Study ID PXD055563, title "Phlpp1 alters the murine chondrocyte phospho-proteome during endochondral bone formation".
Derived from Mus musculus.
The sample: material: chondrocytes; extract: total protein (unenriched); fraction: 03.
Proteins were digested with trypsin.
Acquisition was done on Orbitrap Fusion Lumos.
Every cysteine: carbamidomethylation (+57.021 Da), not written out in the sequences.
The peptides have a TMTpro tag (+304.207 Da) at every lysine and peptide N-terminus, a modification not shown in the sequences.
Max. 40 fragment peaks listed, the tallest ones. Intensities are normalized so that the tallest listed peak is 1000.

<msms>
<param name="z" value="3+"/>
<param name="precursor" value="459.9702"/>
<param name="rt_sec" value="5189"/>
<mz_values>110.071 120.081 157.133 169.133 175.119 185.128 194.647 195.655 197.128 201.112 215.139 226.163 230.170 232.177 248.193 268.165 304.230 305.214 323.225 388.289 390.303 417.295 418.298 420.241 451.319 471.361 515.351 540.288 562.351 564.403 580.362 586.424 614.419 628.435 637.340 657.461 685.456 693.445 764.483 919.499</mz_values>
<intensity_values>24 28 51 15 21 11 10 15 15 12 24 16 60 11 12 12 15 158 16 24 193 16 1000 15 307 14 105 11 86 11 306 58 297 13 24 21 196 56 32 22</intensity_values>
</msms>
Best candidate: LPVALEK (prob. 60%) / IPVAIEK (prob. 40%)
Fragment annotation for the first candidate: 451.319 y1 +K; 226.163 y1(2+); 580.362 y2 +E; 693.445 y3 +L; 764.483 y4 +A; 418.298 b1 +L; 515.351 b2 +P; 614.419 b3 +V; 685.456 b4 +A; 562.351 y2-H2O; 390.303 a1; 586.424 a3; 657.461 a4; 157.133 internal AL-CO; 169.133 internal PV-CO; 185.128 internal AL; 197.128 internal PV; 268.165 internal PVA; 305.214 cleaved tag